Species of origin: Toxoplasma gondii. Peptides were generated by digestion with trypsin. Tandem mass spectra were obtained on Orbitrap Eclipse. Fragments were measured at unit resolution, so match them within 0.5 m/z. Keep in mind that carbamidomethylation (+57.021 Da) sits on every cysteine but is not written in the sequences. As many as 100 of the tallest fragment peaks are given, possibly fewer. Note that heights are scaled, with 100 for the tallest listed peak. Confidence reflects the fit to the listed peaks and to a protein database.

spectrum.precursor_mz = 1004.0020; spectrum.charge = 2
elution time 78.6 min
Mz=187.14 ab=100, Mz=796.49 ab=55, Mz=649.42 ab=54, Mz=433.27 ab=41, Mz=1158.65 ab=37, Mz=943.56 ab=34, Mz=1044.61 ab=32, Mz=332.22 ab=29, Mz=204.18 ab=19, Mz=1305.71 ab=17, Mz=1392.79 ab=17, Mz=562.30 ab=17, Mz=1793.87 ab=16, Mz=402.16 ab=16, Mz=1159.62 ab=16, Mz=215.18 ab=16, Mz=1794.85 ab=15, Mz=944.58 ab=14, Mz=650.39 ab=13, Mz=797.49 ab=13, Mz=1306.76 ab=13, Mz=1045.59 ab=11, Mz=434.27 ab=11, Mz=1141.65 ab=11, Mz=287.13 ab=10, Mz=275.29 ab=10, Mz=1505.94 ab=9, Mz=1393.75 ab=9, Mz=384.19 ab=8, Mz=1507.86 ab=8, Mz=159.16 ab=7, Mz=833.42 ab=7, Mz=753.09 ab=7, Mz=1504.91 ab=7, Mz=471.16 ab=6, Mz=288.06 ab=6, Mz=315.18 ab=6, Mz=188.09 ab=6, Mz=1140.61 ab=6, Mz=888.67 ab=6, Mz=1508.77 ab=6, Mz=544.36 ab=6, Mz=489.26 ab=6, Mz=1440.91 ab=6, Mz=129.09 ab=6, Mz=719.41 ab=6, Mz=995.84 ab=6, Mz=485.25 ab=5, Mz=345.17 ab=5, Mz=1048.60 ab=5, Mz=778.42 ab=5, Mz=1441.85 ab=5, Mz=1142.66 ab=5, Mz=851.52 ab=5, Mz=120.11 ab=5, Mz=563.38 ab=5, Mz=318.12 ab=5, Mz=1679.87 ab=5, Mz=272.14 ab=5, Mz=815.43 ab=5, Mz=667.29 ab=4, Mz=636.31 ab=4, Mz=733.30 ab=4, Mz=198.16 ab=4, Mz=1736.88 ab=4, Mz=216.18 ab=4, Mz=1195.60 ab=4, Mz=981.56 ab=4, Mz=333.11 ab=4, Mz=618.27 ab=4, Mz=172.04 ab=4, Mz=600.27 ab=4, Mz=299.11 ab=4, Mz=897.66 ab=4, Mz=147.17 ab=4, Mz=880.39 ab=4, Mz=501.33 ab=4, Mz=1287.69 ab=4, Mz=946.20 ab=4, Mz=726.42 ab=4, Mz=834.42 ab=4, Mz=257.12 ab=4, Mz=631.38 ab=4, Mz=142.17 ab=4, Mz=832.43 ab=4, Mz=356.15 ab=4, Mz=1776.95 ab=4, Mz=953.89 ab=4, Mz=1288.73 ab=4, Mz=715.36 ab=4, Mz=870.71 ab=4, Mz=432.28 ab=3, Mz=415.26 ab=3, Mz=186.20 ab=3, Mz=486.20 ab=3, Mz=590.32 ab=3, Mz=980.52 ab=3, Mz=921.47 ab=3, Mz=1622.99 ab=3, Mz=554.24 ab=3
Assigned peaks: b_2 at 187.14, b_4 at 402.16, a_3 at 287.13, b_4-H2O at 384.19, a_2 at 159.16, y_14++ at 753.09, y_14 at 1504.91, b_3 at 315.18, y_1-H2O at 129.09, b_5-H2O at 485.25, y_10 at 1048.60, y_7 at 733.30, y_11 at 1195.60, b_6 at 600.27, y_1 at 147.17, y_7-H2O at 715.36
Candidate: SVQSTPVLM[+15.9949]SVEEAVSAEK
Reliability: high
Formula: C84H143N21O33S
Precursor mass error: +0.8 ppm
Matched intensity: 20%
Backbone bonds with an ion: 9 of 18
Taxon: Toxoplasma gondii
Precursor neutral mass: 2005.989 Da